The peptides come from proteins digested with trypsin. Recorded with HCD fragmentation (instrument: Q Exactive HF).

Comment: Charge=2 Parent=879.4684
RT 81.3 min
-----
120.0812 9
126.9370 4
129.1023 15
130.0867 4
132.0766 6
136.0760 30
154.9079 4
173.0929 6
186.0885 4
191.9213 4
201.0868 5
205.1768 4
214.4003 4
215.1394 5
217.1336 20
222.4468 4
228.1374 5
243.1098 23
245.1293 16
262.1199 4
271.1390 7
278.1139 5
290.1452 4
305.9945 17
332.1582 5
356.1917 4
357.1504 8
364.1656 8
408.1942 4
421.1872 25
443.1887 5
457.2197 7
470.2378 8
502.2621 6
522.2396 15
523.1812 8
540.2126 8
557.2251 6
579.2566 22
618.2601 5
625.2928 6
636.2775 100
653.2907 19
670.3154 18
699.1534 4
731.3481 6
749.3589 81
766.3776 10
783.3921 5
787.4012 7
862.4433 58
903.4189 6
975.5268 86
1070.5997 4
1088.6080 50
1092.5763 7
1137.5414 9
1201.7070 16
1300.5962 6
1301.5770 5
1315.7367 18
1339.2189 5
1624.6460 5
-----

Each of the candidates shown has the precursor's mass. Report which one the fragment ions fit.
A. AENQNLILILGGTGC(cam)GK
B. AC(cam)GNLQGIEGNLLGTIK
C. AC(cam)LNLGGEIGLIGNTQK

The answer is A, AENQNLILILGGTGC(cam)GK. Matched b and y ions: 16 for A, 0 for B and 0 for C.

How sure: 99%
Fragment annotation: 129.1023 = y(1)-H2O, 130.0867 = y(1)-NH3, 173.0929 = a(2), 201.0868 = b(2), 243.1098 = int(NQ), 356.1917 = int(QNL), 357.1504 = int(NQN), 364.1656 = y(3), 421.1872 = y(4), 443.1887 = b(4), 470.2378 = int(NQNL), 522.2396 = y(5), 540.2126 = b(5)-NH3, 557.2251 = b(5), 579.2566 = y(6), 618.2601 = y(7)-H2O, 636.2775 = y(7), 653.2907 = b(6)-NH3, 670.3154 = b(6), 731.3481 = y(8)-H2O, 749.3589 = y(8), 766.3776 = b(7)-NH3, 783.3921 = b(7), 862.4433 = y(9), 975.5268 = y(10), 1070.5997 = y(11)-H2O, 1088.6080 = y(11), 1201.7070 = y(12), 1315.7367 = y(13)